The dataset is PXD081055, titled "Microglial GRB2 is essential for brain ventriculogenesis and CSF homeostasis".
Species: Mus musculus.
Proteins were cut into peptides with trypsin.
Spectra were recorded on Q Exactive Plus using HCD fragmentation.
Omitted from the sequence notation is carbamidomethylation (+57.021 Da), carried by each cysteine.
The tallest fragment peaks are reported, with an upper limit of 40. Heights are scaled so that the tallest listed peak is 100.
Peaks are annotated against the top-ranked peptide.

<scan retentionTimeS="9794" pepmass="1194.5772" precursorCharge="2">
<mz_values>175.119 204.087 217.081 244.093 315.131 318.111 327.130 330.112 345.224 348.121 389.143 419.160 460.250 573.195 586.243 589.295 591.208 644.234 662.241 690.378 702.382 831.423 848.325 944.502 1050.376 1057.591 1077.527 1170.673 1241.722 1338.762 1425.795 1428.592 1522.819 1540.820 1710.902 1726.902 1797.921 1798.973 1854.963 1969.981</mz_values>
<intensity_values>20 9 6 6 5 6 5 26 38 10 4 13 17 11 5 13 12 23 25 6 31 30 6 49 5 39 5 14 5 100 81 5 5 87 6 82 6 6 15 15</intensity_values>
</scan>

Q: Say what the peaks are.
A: y1 +R 175.119, y3 +AV 345.224, y4 +D 460.250, y5 +E 589.295, y6 +L 702.382, y7 +E 831.423, y8 +L 944.502, y9 +L 1057.591, y10 +L 1170.673, y11 +A 1241.722, y12 +P 1338.762, y13 +S 1425.795, y14 +D 1540.820, y15 +W 1726.902, y16 +A 1797.921, y17 +G 1854.963, y18 +D 1969.981, b2 +DT 217.081, b3 +M 348.121, b4 +A 419.160, b6 +DG 591.208, b7 +A 662.241, b8 +W 848.325, b10 +DS 1050.376, y14-H2O 1522.819, y20-H2O^2+ 1077.527, b3-H2O 330.112, b6-H2O 573.195, b7-H2O 644.234, internal ADG 244.093, internal ADGA 315.131, internal MAD 318.111, internal WDS 389.143

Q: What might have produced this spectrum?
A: DTMADGAWDSPALLLELEDAVR - 99%

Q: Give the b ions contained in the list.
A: b2, b3, b4, b6, b7, b8 and b10.

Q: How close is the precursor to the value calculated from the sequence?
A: The calculated m/z comes out at 1194.5730, for an error of +3.5 ppm.

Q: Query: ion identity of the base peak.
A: mz=1338.762; ion=y12; description=the last 12 residues (PALLLELEDAVR), charge 1+

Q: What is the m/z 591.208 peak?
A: The m/z 591.208 peak is b6, meaning the first 6 residues (DTMADG), charge 1+.